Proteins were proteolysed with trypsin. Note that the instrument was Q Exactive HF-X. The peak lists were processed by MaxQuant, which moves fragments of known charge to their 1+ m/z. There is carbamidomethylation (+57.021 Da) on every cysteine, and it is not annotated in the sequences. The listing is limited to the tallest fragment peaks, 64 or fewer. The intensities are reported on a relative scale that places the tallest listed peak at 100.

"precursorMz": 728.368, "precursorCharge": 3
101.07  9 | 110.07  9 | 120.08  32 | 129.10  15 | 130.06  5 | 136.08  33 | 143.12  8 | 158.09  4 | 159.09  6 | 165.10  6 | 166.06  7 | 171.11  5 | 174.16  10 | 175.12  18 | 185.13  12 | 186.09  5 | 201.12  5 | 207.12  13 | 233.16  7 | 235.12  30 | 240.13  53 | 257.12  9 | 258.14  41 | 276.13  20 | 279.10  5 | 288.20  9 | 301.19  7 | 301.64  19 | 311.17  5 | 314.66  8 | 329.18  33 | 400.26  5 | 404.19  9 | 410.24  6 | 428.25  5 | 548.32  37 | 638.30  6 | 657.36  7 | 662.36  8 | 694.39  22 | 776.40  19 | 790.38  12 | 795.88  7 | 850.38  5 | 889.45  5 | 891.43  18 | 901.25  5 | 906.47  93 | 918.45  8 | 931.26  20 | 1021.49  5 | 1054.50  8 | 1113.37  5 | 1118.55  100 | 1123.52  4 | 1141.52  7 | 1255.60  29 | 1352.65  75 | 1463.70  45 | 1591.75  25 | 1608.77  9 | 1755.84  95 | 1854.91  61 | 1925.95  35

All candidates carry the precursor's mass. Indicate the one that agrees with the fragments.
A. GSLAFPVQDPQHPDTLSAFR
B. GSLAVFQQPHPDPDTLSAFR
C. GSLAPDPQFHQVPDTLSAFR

B, GSLAVFQQPHPDPDTLSAFR. A count of matched b and y ions gives 8 for A, 15 for B and 9 for C.

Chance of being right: 99%
Peak annotations: 101.07 = imm(Q); 110.07 = imm(H); 120.08 = imm(F); 143.12 = int AV-CO; 158.09 = y1-NH3+; 171.11 = int AV; 175.12 = y1+; 185.13 = int LA; 201.12 = int SL; 207.12 = int PH-CO; 235.12 = int PH; 240.13 = b3-H2O+; 257.12 = int QQ; 258.14 = b3+; 276.13 = int FQ; 301.19 = a4+; 311.17 = b4-H2O+; 329.18 = b4+; 400.26 = a5+; 404.19 = int FQQ; 410.24 = b5-H2O+; 428.25 = b5+; 694.39 = y6+; 795.88 = b15++; 906.47 = y8+; 1021.49 = y9+; 1118.55 = y10+; 1255.60 = y11+; 1352.65 = y12+; 1463.70 = y13-NH3+; 1591.75 = y14-NH3+; 1608.77 = y14+; 1755.84 = y15+; 1854.91 = y16+; 1925.95 = y17+